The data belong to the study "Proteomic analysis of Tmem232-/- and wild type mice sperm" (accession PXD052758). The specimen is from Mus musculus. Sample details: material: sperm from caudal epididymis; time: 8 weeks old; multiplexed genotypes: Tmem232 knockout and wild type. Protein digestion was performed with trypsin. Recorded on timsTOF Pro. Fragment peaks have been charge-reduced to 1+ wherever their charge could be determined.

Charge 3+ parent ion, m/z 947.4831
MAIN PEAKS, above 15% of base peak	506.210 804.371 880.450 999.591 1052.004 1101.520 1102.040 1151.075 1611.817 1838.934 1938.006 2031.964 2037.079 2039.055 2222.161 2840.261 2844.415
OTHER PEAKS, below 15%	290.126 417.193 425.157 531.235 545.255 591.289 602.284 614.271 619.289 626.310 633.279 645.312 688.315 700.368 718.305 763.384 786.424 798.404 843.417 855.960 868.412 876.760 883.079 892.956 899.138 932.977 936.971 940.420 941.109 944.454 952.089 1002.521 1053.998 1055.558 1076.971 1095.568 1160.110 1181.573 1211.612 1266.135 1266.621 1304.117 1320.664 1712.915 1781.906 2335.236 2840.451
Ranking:
#1 TTSSEINAVVGAVPSMC[Carbamidomethyl]HPIFGVPTIR, 90%
Error: -3.0 ppm
Intensity explained: 43%
Cleavages seen: 9 of 26
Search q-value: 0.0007
From protein: EF-hand domain-containing family member B (Efhb, Q8CDU5)
Position in protein: 720-746
Species: Mus musculus
Measured neutral mass: 2839.427 Da
Residues the ladder does not order: T1-E5, N7-A8, P14-H18, P19-R27
Fragment ions:
* 999.591 = y_9
* 1611.817 = y_14
* 855.960 = y_15^2 +V
* 1781.906 = y_16 +A
* 1838.934 = y_17 +G
* 1938.006 = y_18 +V
* 2037.079 = y_19 +V
* 2222.161 = y_21 +NA
* 2335.236 = y_22 +I
* 506.210 = b_5
* 619.289 = b_6 +I
* 804.371 = b_8 +NA
* 1002.521 = b_10 +VV
* 1211.612 = b_13-H2O
* 2840.451 = precursor